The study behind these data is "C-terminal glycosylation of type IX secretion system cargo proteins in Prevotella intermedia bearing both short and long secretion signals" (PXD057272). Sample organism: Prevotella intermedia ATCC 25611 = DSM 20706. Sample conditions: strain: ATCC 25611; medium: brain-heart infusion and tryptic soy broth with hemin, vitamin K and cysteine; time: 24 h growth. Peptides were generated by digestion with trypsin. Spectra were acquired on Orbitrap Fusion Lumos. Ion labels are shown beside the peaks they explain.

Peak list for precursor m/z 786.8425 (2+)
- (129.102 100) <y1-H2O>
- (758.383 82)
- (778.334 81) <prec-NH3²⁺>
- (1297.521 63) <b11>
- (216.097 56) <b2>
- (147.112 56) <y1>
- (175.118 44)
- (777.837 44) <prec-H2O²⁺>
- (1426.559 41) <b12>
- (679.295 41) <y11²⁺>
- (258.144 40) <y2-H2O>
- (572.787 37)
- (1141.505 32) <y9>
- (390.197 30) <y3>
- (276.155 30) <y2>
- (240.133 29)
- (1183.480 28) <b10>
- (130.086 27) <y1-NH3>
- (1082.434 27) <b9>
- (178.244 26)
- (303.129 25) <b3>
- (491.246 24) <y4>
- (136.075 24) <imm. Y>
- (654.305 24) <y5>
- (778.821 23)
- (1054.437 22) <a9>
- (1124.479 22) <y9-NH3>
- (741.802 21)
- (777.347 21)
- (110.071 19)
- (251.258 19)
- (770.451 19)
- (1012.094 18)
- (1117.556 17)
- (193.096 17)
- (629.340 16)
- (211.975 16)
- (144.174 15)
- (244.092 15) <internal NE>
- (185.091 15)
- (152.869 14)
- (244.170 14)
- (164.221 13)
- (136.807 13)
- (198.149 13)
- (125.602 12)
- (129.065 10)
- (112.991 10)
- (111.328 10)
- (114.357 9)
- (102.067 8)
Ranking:
* TNSESDREYTNEK (prob. 99%)
Precursor mass error: +0.3 ppm
Explained intensity: 60%
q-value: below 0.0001
Measured neutral mass: 1571.670 Da
Residues the ladder does not order: T1-N2, S5-E8